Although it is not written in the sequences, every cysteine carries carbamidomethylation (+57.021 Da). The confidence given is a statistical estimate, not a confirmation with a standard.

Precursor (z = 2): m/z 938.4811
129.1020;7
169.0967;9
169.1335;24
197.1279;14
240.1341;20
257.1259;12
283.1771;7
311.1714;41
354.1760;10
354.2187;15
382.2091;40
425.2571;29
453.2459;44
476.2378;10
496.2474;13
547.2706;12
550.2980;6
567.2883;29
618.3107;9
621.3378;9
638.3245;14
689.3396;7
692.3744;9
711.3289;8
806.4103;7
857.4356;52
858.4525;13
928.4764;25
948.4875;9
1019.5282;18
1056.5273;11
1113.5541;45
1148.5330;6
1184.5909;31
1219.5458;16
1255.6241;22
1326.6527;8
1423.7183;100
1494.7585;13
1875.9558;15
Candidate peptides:
1. PVGGAAPAAAGGAAPAAAAAEEK [99%]
Specificity: one end was not made by the enzyme | Residues the ladder does not order: P1-V2, G12-A13, P15-A16, A20-K23
Peak labels: 129.1020 is y1-H2O; 169.0967 is AP internal; 169.1335 is a2; 197.1279 is b2; 240.1341 is AAP internal; 257.1259 is GGAA internal; 283.1771 is a4; 311.1714 is b4; 382.2091 is b5; 453.2459 is b6; 476.2378 is y4; 547.2706 is y5; 550.2980 is b7; 618.3107 is y6; 621.3378 is b8; 689.3396 is y7; 692.3744 is b9; 857.4356 is y9; 928.4764 is y10; 948.4875 is b13; 1019.5282 is b14; 1056.5273 is y12; 1113.5541 is y13; 1184.5909 is y14; 1255.6241 is y15; 1326.6527 is y16; 1423.7183 is y17; 1494.7585 is y18; 1875.9558 is p

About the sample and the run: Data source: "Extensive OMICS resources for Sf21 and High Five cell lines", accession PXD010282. The study's record names Spodoptera frugiperda and Trichoplusia ni. Digested with trypsin. The peak lists were processed by MaxQuant, which moves fragments of known charge to their 1+ m/z.